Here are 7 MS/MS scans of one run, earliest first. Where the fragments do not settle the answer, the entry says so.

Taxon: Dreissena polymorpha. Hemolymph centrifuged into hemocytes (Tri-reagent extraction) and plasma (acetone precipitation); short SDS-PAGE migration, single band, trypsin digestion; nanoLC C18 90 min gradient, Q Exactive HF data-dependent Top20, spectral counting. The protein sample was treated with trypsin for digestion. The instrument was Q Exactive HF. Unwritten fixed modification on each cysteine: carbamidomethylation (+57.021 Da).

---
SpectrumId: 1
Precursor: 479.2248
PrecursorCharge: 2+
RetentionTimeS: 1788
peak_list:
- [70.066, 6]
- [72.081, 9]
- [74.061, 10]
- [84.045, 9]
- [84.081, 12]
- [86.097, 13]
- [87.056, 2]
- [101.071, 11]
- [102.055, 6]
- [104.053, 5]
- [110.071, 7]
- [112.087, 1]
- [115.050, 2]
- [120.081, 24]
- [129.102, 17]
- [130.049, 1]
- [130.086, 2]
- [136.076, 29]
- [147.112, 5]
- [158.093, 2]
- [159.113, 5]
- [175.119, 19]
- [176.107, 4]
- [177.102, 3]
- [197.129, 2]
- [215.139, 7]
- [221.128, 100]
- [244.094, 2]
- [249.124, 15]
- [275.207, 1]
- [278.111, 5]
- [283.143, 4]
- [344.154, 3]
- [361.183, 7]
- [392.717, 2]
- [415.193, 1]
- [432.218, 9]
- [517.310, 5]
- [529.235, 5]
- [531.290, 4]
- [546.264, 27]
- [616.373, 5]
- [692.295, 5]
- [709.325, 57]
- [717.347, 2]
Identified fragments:
m/z 175.119: y1 +R
m/z 361.183: y3 +GE
m/z 432.218: y4 +A
m/z 546.264: y5 +N
m/z 709.325: y6 +Y
m/z 249.124: b2 +TF
m/z 158.093: y1-NH3
m/z 344.154: y3-NH3
m/z 415.193: y4-NH3
m/z 529.235: y5-NH3
m/z 692.295: y6-NH3
m/z 74.061: a1
m/z 221.128: a2
m/z 278.111: int(YN)
m/z 84.045: Imm-E-H2O
m/z 87.056: Imm-N
m/z 102.055: Imm-E
m/z 112.087: Imm-R-NH3
m/z 120.081: Imm-F
m/z 136.076: Imm-Y
Proposed peptide: TFYNAGER
Est. probability: 99%

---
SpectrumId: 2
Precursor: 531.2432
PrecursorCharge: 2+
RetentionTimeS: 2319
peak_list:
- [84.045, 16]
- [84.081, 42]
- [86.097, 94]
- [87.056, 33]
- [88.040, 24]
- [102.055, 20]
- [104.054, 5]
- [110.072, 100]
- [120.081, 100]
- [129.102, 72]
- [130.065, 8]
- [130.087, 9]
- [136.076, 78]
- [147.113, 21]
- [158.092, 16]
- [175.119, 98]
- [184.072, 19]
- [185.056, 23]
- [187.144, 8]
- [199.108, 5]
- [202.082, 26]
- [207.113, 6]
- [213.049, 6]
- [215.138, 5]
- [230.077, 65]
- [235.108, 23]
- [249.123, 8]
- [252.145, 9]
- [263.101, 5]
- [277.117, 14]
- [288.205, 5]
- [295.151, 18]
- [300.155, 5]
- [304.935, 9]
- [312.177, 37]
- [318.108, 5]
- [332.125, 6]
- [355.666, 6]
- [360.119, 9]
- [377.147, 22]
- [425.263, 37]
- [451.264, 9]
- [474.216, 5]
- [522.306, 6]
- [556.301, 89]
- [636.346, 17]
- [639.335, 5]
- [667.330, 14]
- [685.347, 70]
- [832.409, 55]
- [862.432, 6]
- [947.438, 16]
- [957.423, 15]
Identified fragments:
m/z 175.119: y1 +R
m/z 312.177: y2 +H
m/z 425.263: y3 +I
m/z 556.301: y4 +M
m/z 685.347: y5 +E
m/z 832.409: y6 +F
m/z 947.438: y7 +D
m/z 474.216: y7^2
m/z 230.077: b2 +ND
m/z 377.147: b3 +F
m/z 158.092: y1-NH3
m/z 295.151: y2-NH3
m/z 667.330: y5-H2O
m/z 213.049: b2-NH3
m/z 360.119: b3-NH3
m/z 87.056: a1
m/z 202.082: a2
m/z 235.108: int(DF-CO)
m/z 249.123: int(FE-CO)
m/z 263.101: int(DF)
m/z 277.117: int(FE)
m/z 84.045: Imm-E-H2O
m/z 86.097: Imm-L/I
m/z 88.040: Imm-D
m/z 102.055: Imm-E
m/z 104.054: Imm-M
m/z 110.072: Imm-H
m/z 120.081: Imm-F
Proposed peptide: NDFEMIHR
Est. probability: 99%

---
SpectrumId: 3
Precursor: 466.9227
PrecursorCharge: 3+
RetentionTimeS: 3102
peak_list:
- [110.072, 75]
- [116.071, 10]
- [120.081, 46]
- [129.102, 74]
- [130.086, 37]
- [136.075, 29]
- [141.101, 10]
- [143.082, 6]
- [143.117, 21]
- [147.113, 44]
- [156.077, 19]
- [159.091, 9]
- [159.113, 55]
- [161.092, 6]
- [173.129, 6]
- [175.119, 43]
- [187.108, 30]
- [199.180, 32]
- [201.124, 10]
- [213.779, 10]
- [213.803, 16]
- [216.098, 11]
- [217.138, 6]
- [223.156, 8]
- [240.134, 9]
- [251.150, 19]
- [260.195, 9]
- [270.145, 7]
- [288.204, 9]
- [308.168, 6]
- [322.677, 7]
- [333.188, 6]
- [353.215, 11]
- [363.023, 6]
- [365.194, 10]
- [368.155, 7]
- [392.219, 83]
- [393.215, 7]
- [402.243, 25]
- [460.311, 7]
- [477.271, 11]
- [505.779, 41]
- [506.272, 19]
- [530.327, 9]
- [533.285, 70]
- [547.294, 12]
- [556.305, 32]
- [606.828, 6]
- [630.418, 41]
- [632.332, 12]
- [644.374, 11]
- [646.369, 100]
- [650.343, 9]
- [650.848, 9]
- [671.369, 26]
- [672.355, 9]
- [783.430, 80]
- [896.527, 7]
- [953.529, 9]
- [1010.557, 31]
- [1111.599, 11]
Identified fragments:
m/z 175.119: y1 +R
m/z 288.204: y2 +I
m/z 402.243: y3 +N
m/z 533.285: y4 +M
m/z 646.369: y5 +L
m/z 783.430: y6 +H
m/z 392.219: y6^2
m/z 896.527: y7 +L
m/z 953.529: y8 +G
m/z 477.271: y8^2
m/z 1010.557: y9 +G
m/z 505.779: y9^2
m/z 1111.599: y10 +T
m/z 556.305: y10^2
m/z 606.828: y11^2 +T
m/z 650.343: y12^2 +S
m/z 187.108: b2 +VS
m/z 547.294: y10-H2O^2
m/z 270.145: b3-H2O
m/z 159.113: a2
m/z 216.098: int(TGG)
m/z 223.156: int(LH-CO)
m/z 251.150: int(LH)
m/z 365.194: int(GGLH)
m/z 110.072: Imm-H
m/z 650.848: y12^2 isotope
Proposed peptide: VSTTGGLHLMNIR
Est. probability: 99%

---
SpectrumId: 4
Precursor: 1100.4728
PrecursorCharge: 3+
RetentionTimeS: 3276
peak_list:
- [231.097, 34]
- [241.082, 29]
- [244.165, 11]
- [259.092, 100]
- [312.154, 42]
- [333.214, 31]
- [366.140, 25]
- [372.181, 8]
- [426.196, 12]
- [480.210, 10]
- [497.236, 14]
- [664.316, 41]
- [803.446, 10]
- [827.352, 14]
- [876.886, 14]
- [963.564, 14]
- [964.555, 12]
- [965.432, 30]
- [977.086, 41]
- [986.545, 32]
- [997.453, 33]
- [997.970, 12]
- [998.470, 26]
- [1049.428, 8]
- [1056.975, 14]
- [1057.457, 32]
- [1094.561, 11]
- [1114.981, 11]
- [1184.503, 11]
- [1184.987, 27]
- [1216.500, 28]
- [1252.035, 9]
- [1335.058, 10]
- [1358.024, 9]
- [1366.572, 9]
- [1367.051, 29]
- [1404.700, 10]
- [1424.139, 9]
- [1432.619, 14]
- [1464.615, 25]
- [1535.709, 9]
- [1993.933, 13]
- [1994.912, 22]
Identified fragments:
m/z 333.214: y3 +SVK
m/z 664.316: y6 +SED
m/z 965.432: y9 +SVD
m/z 827.352: y14^2
m/z 876.886: y15^2 +V
m/z 1056.975: y18^2 +CSI
m/z 1216.500: y21^2 +GM[Oxidation]D
m/z 1252.035: y22^2 +A
m/z 1366.572: y24^2 +DN
m/z 1464.615: y26^2 +PV
m/z 1057.457: y28^3 +EI
m/z 259.092: b2 +EE
m/z 372.181: b3 +I
m/z 1184.503: y21-CH4SO^2
m/z 1358.024: y24-NH3^2
m/z 1432.619: y26-CH4SO^2
m/z 241.082: b2-H2O
m/z 231.097: a2
m/z 312.154: int(PVD)
m/z 426.196: int(PVDN)
m/z 497.236: int(PVDNA)
Proposed peptide: EEIPVDNAGM[Oxidation]DCSIVQCREDSVDSEDSVK
Est. probability: 90%

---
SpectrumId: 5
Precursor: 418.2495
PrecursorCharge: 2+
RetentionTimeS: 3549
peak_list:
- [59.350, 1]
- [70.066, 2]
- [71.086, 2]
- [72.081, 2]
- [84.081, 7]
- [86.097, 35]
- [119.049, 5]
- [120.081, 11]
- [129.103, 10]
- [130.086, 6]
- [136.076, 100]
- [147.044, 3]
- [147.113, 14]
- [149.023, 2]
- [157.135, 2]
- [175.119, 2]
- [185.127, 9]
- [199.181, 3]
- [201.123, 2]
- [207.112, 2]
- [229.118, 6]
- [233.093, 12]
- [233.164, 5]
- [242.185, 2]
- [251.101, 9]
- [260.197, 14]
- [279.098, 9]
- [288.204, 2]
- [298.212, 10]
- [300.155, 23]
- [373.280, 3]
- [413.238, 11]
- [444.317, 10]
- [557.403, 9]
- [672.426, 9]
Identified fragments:
m/z 147.113: y1 +K
m/z 260.197: y2 +I
m/z 373.280: y3 +L
m/z 444.317: y4 +A
m/z 557.403: y5 +I
m/z 672.426: y6 +D
m/z 279.098: b2 +YD
m/z 129.103: y1-H2O
m/z 130.086: y1-NH3
m/z 242.185: y2-H2O
m/z 251.101: a2
m/z 157.135: int(IA-CO)
m/z 185.127: int(IA)
m/z 201.123: int(DI-CO)
m/z 229.118: int(DI)
m/z 298.212: int(IAL)
m/z 300.155: int(DIA)
m/z 413.238: int(DIAL)
m/z 84.081: Imm-K-NH3
m/z 86.097: Imm-L/I
m/z 136.076: Imm-Y
Proposed peptide: YDIALIK
Est. probability: 50%
Alternative assignments: YDLALLK 50%

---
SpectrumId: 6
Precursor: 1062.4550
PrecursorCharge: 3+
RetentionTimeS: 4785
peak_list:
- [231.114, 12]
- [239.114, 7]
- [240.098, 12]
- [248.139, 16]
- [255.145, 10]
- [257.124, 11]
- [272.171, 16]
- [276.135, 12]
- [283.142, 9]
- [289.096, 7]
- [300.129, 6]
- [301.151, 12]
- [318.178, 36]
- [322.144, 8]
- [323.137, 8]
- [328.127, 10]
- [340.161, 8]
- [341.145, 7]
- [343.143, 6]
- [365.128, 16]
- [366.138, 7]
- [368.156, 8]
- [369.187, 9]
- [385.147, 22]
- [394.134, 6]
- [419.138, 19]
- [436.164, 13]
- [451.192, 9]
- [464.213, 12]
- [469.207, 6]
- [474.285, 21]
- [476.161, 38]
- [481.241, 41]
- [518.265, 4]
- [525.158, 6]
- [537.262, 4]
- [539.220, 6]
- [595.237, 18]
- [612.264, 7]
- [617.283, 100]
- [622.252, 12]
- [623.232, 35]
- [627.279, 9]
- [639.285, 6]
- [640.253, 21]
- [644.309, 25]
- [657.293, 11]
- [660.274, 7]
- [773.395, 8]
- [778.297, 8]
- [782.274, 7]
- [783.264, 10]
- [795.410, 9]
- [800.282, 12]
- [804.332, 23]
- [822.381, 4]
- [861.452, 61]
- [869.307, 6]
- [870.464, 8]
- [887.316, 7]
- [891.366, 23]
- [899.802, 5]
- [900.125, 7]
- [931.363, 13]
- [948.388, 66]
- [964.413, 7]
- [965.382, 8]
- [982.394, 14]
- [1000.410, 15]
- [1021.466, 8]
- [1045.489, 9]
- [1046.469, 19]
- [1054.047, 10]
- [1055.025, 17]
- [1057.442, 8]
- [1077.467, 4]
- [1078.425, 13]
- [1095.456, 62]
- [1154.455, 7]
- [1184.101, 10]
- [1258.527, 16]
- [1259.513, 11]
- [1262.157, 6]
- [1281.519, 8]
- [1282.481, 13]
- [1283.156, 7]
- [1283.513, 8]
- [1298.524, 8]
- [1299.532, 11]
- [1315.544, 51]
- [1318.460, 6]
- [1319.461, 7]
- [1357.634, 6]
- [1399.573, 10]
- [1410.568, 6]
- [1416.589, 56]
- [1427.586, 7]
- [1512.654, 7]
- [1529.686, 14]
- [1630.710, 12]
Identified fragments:
m/z 318.178: y3 +NGK
m/z 481.241: y4 +Y
m/z 644.309: y5 +Y
m/z 804.332: y6 +C
m/z 891.366: y7 +S
m/z 948.388: y8 +G
m/z 1095.456: y9 +F
m/z 1258.527: y10 +Y
m/z 1315.544: y11 +G
m/z 1416.589: y12 +T
m/z 1529.686: y13 +L
m/z 1630.710: y14 +T
m/z 276.135: b2 +QF
m/z 436.164: b3 +C
m/z 640.253: b5 +GF
m/z 800.282: b6 +C
m/z 887.316: b7 +S
m/z 1000.410: b8 +L
m/z 1299.532: b11 +GNQ
m/z 1427.586: b12 +Q
m/z 301.151: y3-NH3
m/z 464.213: y4-NH3
m/z 627.279: y5-NH3
m/z 931.363: y8-NH3
m/z 1078.425: y9-NH3
m/z 539.220: y9-H2O^2
m/z 1298.524: y11-NH3
m/z 1399.573: y12-NH3
m/z 1512.654: y13-NH3
m/z 419.138: b3-NH3
m/z 476.161: b4-NH3
m/z 622.252: b5-H2O
m/z 623.232: b5-NH3
m/z 782.274: b6-H2O
m/z 783.264: b6-NH3
m/z 869.307: b7-H2O
m/z 982.394: b8-H2O
m/z 1154.455: b10-NH3
m/z 1281.519: b11-H2O
m/z 1282.481: b11-NH3
m/z 1410.568: b12-NH3
m/z 248.139: a2
m/z 612.264: a5
m/z 257.124: int(QQ)
m/z 300.129: int(GNQ)
m/z 365.128: int(FCG)
m/z 469.207: int(TGYF)
m/z 525.158: int(CGFC)
Proposed peptide: QFCGFCSLGNQQQTLTGYFGSCYYNGK
Est. probability: 99%

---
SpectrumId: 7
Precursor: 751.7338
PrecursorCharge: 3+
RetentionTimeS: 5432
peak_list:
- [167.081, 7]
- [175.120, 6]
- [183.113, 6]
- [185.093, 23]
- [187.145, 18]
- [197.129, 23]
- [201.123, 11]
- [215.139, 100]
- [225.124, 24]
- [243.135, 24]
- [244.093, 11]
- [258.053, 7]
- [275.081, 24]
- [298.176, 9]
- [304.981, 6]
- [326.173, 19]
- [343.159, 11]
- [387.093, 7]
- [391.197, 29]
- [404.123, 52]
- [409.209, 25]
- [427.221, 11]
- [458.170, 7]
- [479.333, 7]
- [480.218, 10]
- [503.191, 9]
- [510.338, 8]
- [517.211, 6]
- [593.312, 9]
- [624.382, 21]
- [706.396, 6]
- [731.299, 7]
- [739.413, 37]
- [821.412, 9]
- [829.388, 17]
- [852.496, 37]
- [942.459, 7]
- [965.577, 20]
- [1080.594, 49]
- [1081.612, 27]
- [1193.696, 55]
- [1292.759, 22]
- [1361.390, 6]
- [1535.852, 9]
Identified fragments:
m/z 187.145: y3^2 +LLK
m/z 510.338: y4 +H
m/z 624.382: y5 +N
m/z 739.413: y6 +D
m/z 852.496: y7 +I
m/z 965.577: y8 +L
m/z 1080.594: y9 +D
m/z 1193.696: y10 +L
m/z 1292.759: y11 +V
m/z 1535.852: y13 +NE
m/z 243.135: b2 +EL
m/z 225.124: b2-H2O
m/z 326.173: b3-H2O
m/z 427.221: b4-H2O
m/z 215.139: a2
m/z 244.093: int(NE)
m/z 275.081: int(CN)
m/z 404.123: int(CNE)
m/z 480.218: int(IDNH)
m/z 503.191: int(CNEV)
m/z 517.211: int(ICNE)
Proposed peptide: ELTTICNEVLDLIDNHLLK
Est. probability: 99%